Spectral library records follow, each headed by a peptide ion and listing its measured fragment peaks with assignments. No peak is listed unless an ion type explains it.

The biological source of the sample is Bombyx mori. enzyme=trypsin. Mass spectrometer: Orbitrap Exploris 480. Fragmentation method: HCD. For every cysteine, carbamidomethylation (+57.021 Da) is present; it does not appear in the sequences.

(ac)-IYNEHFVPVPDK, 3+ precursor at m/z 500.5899
169.13:13 = internal-VP-CO; 185.09:8 = internal-PD-CO; 197.13:14 = internal-VP; 213.09:13 = internal-PD
244.09:3 = internal-NE; 244.13:3 = y2-H2O+; 249.10:2 = internal-EH-H2O; 262.14:21 = y2+
267.11:4 = internal-EH; 278.11:3 = internal-YN; 278.16:2 = y5++; 285.13:4 = internal-HF
291.17:12 = a2+; 296.20:3 = internal-VPV; 301.16:4 = b2-H2O+; 319.17:5 = b2+
341.18:9 = y3-H2O+; 350.16:18 = b5++; 359.19:100 = y3+; 363.14:2 = internal-NEH-H2O
381.15:7 = internal-NEH; 384.20:4 = internal-HFV; 423.69:10 = b6++; 433.21:6 = b3+
458.26:4 = y4+; 469.76:4 = y8++; 473.23:3 = b7++; 528.22:6 = internal-NEHF
544.21:6 = internal-YNEH; 562.25:6 = b4+; 591.30:3 = y10++; 671.31:5 = a5+
672.84:3 = y11++; 673.34:3 = y11++ isotope; 699.31:15 = b5+; 818.38:3 = a6+
846.38:8 = b6+; 945.45:10 = b7+
Estimated confidence: fairly high

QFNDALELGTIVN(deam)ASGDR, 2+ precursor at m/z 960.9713
175.12:32 = y1+; 216.10:5 = internal-ASG; 230.08:10 = internal-ND; 243.13:4 = internal-LE
248.14:23 = a2+; 258.12:7 = b2-H2O+; 259.11:8 = b2-NH3+; 262.12:3 = internal-FN
276.13:12 = b2+; 301.12:13 = internal-NDA; 347.17:6 = y3+; 372.17:6 = b3-H2O+
373.15:16 = b3-NH3+; 377.15:6 = internal-FND; 390.18:5 = b3+; 414.20:4 = internal-NDAL
434.20:9 = y4+; 448.18:5 = internal-FNDA; 487.19:18 = b4-H2O+; 488.18:54 = b4-NH3+
505.24:49 = y5+; 558.23:10 = b5-H2O+; 559.22:39 = b5-NH3+; 576.24:9 = b5+
620.27:20 = y6+; 671.32:6 = b6-H2O+; 672.30:14 = b6-NH3+; 689.33:4 = b6+
719.33:25 = y7+; 800.36:7 = b7-H2O+; 801.35:9 = b7-NH3+; 818.37:5 = b7+
832.42:18 = y8+; 933.47:19 = y9+; 951.97:16 = parent-H2O++; 972.47:7 = y10-H2O+
990.49:100 = y10+; 1103.57:62 = y11+; 1214.61:13 = y12-H2O+; 1232.62:64 = y12+
1345.70:40 = y13+; 1416.74:20 = y14+; 1531.76:12 = y15+; 1645.81:19 = y16+
Estimated confidence: high

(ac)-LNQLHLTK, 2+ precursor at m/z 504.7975
110.07:33 = immonium H; 128.11:100 = a1+; 129.10:33 = y1-H2O+; 130.09:20 = y1-NH3+
147.11:29 = y1+; 248.16:14 = y2+; 252.13:10 = b2-H2O+; 270.15:7 = b2+
352.20:4 = internal-HLT; 356.19:3 = internal-NQL; 361.25:8 = y3+; 364.24:5 = internal-LHL
379.21:6 = internal-QLH; 398.21:6 = b3+; 493.25:7 = internal-NQLH; 495.79:3 = parent-H2O++
498.31:15 = y4+; 611.39:11 = y5+; 648.35:5 = b5+; 721.44:4 = y6-H2O+
722.42:10 = y6-NH3+; 739.45:14 = y6+; 836.47:5 = y7-NH3+; 853.50:20 = y7+
Estimated confidence: fairly high